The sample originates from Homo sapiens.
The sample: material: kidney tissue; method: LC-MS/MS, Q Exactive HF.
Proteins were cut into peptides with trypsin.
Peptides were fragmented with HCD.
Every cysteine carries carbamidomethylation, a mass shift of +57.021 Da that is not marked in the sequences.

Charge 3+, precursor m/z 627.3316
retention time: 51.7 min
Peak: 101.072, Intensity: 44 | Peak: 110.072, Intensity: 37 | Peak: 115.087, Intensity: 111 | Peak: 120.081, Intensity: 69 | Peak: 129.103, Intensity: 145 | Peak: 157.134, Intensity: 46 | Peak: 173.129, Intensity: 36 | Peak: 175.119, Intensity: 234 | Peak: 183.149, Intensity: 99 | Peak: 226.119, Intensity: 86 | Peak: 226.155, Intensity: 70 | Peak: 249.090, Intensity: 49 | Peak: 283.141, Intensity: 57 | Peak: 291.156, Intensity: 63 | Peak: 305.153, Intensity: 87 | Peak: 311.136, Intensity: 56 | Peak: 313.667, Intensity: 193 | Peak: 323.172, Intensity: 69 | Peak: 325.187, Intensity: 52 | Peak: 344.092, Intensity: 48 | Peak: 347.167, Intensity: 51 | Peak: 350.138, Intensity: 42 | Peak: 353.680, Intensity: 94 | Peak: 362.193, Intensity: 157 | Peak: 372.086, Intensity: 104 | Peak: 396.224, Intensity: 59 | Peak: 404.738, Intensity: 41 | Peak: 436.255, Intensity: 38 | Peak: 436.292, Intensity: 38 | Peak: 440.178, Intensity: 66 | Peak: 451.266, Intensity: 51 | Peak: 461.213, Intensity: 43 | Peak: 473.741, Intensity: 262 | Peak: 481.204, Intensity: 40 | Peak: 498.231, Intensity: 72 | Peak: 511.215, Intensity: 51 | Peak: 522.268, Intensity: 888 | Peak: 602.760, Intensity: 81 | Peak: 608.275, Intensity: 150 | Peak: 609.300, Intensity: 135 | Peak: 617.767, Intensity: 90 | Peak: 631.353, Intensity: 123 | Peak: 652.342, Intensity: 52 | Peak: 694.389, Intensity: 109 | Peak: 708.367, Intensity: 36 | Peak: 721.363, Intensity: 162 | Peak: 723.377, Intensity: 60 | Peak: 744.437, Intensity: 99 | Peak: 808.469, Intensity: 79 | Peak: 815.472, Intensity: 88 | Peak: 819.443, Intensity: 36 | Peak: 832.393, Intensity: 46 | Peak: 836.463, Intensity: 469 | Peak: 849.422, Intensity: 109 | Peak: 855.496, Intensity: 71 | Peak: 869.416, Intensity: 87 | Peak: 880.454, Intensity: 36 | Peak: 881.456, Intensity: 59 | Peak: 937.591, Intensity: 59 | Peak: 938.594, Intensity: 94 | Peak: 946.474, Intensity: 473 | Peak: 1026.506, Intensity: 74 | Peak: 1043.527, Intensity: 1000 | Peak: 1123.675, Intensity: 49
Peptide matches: {"KPTQGNPLPPQIFNGDR via the M+1 peak": 0.90}
Theoretical neutral mass: 1877.9748 Da | Share of listed intensity explained: 69% | Cleavages seen: 11 of 16 | Protein: SH3 domain-binding glutamic acid-rich-like protein 2 (SH3BGRL2, Q9UJC5) | Residues: 58-74 | Protein's organism: Homo sapiens
Annotation: {"1043.527": "y9+", "522.268": "y9++", "946.474": "y8+", "836.463": "b8+", "473.741": "y8++", "175.119": "y1+", "313.667": "b6++", "721.363": "y6+", "362.193": "b7++", "608.275": "y5+", "609.300": "b6-NH3+", "849.422": "y7+", "353.680": "b7-NH3++", "305.153": "b6-NH3++", "226.119": "internal PQ", "808.469": "a8+", "1026.506": "y9-NH3+", "498.231": "internal PTQGN", "226.155": "b2+", "323.172": "internal PPQ", "120.081": "imm F", "723.377": "b7+", "325.187": "internal NPL", "347.167": "y3+", "832.393": "y7-NH3+", "101.072": "imm Q", "461.213": "y4+", "436.255": "internal LPPQ", "819.443": "b8-NH3+"}